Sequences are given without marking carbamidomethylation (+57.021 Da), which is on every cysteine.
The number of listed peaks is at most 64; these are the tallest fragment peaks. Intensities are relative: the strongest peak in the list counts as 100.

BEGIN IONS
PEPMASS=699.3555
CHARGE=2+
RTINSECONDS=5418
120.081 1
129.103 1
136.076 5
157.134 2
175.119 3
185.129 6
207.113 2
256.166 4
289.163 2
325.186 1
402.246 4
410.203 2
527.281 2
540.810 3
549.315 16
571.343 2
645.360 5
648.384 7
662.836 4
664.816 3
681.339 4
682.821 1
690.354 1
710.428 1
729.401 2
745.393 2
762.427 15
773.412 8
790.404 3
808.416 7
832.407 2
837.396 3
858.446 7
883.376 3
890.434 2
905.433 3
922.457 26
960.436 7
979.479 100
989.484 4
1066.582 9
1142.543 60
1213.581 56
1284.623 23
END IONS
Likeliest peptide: IAAYGCNVFINR (0.99)
Elemental formula: C62H96N18O17S
Monoisotopic mass: 1396.6922 Da
Precursor error: +3.1 ppm
Explained intensity: 79%
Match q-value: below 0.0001
Order not shown by the fragments: none
Peak assignments:
120.081: immonium F
136.076: immonium Y
157.134: a2+
175.119: y1+
185.129: b2+
256.166: b3+
289.163: y2+
402.246: y3+
549.315: y4+
648.384: y5+
690.354: precursor-H2O++
745.393: y6-NH3+
762.427: y6+
905.433: y7-NH3+
922.457: y7+
979.479: y8+
1142.543: y9+
1213.581: y10+
1284.623: y11+

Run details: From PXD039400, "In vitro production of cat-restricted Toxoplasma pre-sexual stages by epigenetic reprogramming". Organisms in this study: Homo sapiens and Toxoplasma gondii RH. Recorded for this sample: strain: RH AP2XII-1 mAID / AP2XI-2 mAID; material: infected human foreskin fibroblast cells; genotype: AP2XII-1 and AP2XI-2 conditional double knockdown (auxin-inducible degron); treatment: indole-3-acetic acid (AP2 depletion); time: 48 h; medium: DMEM with 10% fetal bovine serum. Proteins were proteolysed with trypsin. Note that the instrument was Q Exactive HF.